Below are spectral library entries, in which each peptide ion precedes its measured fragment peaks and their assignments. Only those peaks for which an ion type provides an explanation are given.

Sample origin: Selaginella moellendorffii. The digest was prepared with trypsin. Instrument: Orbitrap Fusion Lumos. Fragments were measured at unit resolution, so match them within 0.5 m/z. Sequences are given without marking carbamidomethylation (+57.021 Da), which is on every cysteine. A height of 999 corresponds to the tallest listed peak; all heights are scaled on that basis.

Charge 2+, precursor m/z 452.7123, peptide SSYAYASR
175.19	137	b2 or y1
262.27	96	y2
310.18	68	a3
320.19	331	b3-H2O
333.27	213	y3
338.11	178	b3
365.91	762	y6(2+)
391.24	129	b4-H2O
409.28	430	b4
410.38	142	b4 M+1
443.75	814	precursor-H2O(2+)
496.38	777	y4
497.41	178	y4 M+1
554.42	75	b5-H2O
567.44	814	y5
568.40	235	y5 M+1
572.37	174	b5
626.35	75	b6-NH3
643.47	111	b6
730.50	999	y6
731.50	456	y6 M+1
Estimated confidence: firm, 99%

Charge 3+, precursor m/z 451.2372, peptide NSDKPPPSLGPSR
202.11	115	b2
359.35	321	y3
368.97	146	b7(2+)
413.47	374	y12(3+)
416.31	853	y4
417.35	284	y4 M+1
497.59	313	b10(2+)
529.50	202	y5
530.46	83	y5 M+1
575.83	999	y11(2+)
616.28	248	y6
Estimated confidence: firm, 99%

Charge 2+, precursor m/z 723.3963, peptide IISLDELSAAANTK
433.34	323	y4
504.48	512	y5
542.50	165	b5
575.40	416	y6
653.48	199	b6-H2O
662.44	626	y7
663.53	252	y7 M+1
671.60	240	b6
714.19	863	precursor-H2O(2+)
766.55	143	b7-H2O
775.58	334	y8
776.70	104	y8 M+1
784.70	149	b7
853.60	194	b8-H2O
871.68	197	b8
904.80	283	y9
942.88	182	b9
1013.75	285	b10
1019.84	536	y10
1020.74	180	y10 M+1
1084.76	197	b11
1202.81	132	y12-NH3
1219.91	999	y12
1220.79	493	y12 M+1
1299.99	121	b13
Estimated confidence: firm, 99%

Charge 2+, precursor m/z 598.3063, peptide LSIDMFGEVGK
429.33	99	b4
489.45	114	y5
589.65	999	precursor-H2O(2+)
636.59	154	y6
767.51	132	y7
882.59	327	y8
883.63	104	y8 M+1
995.72	210	y9
996.71	138	y9 M+1
Estimated confidence: firm, 99%

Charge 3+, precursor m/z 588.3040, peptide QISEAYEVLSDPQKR
508.14	386	y13(3+) or b9-H2O(2+)
528.36	82	y4
582.50	740	precursor-H2O(3+)
618.13	377	y10(2+) or b11(2+)
653.65	564	y11(2+)
708.85	100	y12-H2O(2+)
718.22	287	y12(2+)
730.70	97	b13(2+) or y6
761.70	999	y13(2+)
803.45	117	b7-H2O
804.53	68	b7-H2O M+1
Estimated confidence: firm, 99%

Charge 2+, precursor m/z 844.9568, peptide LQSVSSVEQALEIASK
418.43	136	y4
547.48	146	y5
588.21	161	y11(2+)
660.58	150	y6
683.60	111	b7-H2O
724.73	140	y14(2+)
731.69	371	y7
836.12	774	precursor-H2O(2+)
859.78	218	y8
988.76	881	y9
989.83	357	y9 M+1
1029.77	116	b10
1087.87	370	y10
1088.86	139	y10 M+1
1142.88	112	b11
1174.92	646	y11
1175.93	254	y11 M+1
1261.91	999	y12
1262.94	347	y12 M+1
1271.99	112	b12
1360.94	260	y13
1361.95	124	y13 M+1
1385.07	182	b13
1448.04	858	y14
1449.05	430	y14 M+1
Estimated confidence: firm, 99%